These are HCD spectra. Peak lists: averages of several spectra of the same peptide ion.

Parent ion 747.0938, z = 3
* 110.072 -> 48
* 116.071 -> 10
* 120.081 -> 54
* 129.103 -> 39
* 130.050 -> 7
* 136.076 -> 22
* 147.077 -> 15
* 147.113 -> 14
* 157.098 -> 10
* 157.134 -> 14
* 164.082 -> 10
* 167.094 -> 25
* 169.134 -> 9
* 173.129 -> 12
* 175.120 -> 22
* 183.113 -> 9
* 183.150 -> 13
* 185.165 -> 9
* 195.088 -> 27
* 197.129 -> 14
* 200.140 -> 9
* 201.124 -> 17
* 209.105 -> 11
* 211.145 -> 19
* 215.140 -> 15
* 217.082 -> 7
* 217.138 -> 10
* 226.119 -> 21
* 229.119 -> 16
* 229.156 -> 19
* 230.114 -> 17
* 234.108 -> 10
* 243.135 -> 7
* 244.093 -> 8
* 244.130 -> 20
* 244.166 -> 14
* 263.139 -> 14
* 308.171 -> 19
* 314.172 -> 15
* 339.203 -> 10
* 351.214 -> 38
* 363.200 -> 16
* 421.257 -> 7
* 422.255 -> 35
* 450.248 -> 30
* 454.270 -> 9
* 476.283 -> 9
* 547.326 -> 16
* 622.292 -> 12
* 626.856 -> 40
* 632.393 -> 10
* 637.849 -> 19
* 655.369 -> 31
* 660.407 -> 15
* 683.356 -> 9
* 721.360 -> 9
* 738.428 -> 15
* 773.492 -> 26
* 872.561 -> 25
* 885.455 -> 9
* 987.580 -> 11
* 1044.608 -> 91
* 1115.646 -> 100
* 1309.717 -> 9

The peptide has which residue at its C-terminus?
R (arginine).

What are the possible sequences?
YAKQVRALGHAGDVLLAISTR
Chance of being right: 99%

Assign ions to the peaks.
175.120 = y1, 476.283 = y4, 547.326 = y5, 660.407 = y6, 773.492 = y7, 872.561 = y8, 1044.608 = y10, 1115.646 = y11, 1309.717 = y13, 655.369 = y13 2+, 363.200 = b3, 987.580 = b9, 626.856 = b12 2+, 738.428 = y15-H2O 2+, 244.093 = int AGD, 308.171 = int LGH, 110.072 = imm H, 136.076 = imm Y